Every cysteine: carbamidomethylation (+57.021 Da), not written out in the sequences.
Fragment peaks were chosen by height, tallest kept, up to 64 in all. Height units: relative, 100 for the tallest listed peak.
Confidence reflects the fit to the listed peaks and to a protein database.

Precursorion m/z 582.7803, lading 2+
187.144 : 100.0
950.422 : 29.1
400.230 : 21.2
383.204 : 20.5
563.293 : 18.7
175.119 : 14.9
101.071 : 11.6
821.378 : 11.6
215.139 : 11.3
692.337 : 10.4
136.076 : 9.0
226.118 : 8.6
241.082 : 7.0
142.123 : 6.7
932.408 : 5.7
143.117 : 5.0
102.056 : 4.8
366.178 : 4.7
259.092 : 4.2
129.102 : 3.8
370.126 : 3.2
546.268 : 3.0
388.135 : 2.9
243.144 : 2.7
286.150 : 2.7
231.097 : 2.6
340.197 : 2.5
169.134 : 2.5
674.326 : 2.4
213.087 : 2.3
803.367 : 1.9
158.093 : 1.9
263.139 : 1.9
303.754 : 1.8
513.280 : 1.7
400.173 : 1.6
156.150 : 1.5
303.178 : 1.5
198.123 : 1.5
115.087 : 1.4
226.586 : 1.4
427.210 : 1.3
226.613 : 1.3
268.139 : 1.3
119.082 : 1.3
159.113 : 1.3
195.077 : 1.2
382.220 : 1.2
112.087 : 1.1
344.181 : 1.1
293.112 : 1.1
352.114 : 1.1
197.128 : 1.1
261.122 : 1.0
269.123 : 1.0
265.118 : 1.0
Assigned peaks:
mz,ion
187.144,a2
950.422,y7
400.230,y3
383.204,y3-NH3
563.293,y4
175.119,y1
101.071,Q immonium
821.378,y6
215.139,b2
692.337,y5
136.076,Y immonium
226.118,internal PQ
241.082,internal EE-H2O
932.408,y7-H2O
102.056,E immonium
259.092,internal EE
370.126,internal EEE-H2O
546.268,y4-NH3
388.135,internal EEE
286.150,y2-NH3
231.097,internal EE-CO
674.326,y5-H2O
803.367,y6-H2O
158.093,y1-NH3
303.178,y2
198.123,internal PQ-CO
382.220,y3-H2O
112.087,R-NH3 immonium
344.181,b3
293.112,internal EY
197.128,b2-H2O
261.122,internal YP
265.118,internal EY-CO
Matches:
  TIEEEYPQR | very high
Mods: none | Calculated monoisotopic mass: 1163.5459 Da | Mass error: +0.2 ppm | Cleavages seen: 7 of 8 | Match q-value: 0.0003 | Protein match: Neuroligin (Nlg2, Q6NR70) | Position in protein: 637-645 | Taxon: Drosophila melanogaster | Residues whose order the peaks leave open: T1-I2

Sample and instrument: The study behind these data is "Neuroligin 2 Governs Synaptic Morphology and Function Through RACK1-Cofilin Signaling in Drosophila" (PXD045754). Sample source (organism): Drosophila melanogaster. Conditions of this sample: extract: affinity pull-down. The digestion used trypsin. Fragmentation was carried out by HCD, with Q Exactive as the instrument.